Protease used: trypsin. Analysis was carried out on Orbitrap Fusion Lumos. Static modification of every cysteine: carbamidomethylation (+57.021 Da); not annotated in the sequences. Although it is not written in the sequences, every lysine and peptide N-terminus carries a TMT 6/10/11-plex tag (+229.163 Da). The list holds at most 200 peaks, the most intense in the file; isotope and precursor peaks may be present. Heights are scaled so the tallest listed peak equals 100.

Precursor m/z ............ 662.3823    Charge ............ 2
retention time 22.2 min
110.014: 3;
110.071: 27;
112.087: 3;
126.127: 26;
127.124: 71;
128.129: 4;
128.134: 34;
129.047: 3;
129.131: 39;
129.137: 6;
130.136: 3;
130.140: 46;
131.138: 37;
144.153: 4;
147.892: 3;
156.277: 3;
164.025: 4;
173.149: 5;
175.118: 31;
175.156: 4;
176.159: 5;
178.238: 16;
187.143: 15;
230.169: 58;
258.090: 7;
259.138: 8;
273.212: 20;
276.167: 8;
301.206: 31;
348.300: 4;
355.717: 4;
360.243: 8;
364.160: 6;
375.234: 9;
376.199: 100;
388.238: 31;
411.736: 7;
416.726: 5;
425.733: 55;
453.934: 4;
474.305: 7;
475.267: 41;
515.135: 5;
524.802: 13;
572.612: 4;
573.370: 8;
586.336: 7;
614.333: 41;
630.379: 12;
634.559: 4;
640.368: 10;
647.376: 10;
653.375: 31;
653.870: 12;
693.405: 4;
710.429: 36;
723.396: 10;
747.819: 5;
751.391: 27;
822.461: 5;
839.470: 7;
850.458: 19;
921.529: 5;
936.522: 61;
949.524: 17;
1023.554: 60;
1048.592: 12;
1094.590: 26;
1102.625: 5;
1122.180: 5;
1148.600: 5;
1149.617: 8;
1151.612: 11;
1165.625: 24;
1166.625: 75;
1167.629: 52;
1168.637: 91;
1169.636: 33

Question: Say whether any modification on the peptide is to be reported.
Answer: Negative.

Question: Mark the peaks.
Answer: 175.118 (y1+), 276.167 (y2+), 375.234 (y3+), 474.305 (y4+), 573.370 (y5+), 710.429 (y6+), 355.717 (y6++), 839.470 (y7+), 936.522 (y8+), 1023.554 (y9+), 301.206 (b1+), 388.238 (b2+), 614.333 (b4+), 751.391 (b5+), 376.199 (b5++), 850.458 (b6+), 425.733 (b6++), 949.524 (b7+), 475.267 (b7++), 1048.592 (b8+), 524.802 (b8++), 259.138 (y2-NH3+), 693.405 (y6-NH3+), 416.726 (b6-H2O++), 273.212 (a1+), 360.243 (a2+), 586.336 (a4+), 723.396 (a5+), 822.461 (a6+), 921.529 (a7+), 653.375 (precursor-H2O++), 364.160 (int. PEH), 110.071 (imm(H)), 112.087 (imm(R-NH3)), 230.169 (intact tag), 126.127 (reporter ion), 127.124 (reporter ion), 128.129 (reporter ion), 128.134 (reporter ion), 129.131 (reporter ion), 129.137 (reporter ion), 130.136 (reporter ion), 130.140 (reporter ion), 131.138 (reporter ion)

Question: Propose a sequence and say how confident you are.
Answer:
1) ASPEHVVVTR [99%]

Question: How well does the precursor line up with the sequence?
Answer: Theoretical m/z 662.3827; mass error -0.7 ppm.

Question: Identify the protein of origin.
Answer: Inter-alpha-trypsin inhibitor heavy chain 4 (ITIH4, A0ABI7XZM6), residues 854 to 863.

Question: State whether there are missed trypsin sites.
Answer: No missed sites.